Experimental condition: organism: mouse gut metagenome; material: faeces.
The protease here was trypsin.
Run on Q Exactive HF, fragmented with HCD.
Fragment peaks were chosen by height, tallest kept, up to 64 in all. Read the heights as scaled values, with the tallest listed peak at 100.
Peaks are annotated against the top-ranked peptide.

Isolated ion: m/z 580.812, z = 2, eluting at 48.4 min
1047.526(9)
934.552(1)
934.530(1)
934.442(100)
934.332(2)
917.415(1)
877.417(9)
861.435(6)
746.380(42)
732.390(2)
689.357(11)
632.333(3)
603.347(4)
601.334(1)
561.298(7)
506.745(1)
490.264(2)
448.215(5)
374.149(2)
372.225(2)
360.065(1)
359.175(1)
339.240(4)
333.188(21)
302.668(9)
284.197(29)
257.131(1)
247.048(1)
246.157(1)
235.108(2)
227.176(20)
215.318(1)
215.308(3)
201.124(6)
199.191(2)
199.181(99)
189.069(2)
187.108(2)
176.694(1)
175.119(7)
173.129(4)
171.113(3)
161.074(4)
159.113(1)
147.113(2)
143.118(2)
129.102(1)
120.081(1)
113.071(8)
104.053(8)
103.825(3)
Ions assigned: y1 (175.119), y2 (246.157), y3 (333.188), y4 (448.215), y5 (561.298), y6 (632.333), y7 (689.357), y8 (746.380), y9 (877.417), y10 (934.442), y11 (1047.526), b2 (227.176), b3 (284.197), y10-NH3 (917.415), a2 (199.181), int IG-CO (143.118), int GM-CO (161.074), int IG (171.113), int GM (189.069), int IGMG (359.175), M immonium (104.053)
Suggested sequence: IIGMGGALDSAR
Confidence in the match: 0.99
PTMs: none
Formula: C48H85N15O16S
Monoisotopic mass: 1159.6019 Da
Share of listed intensity explained: 83%
Precursor neutral mass: 1159.609 Da
Order not shown by the fragments: none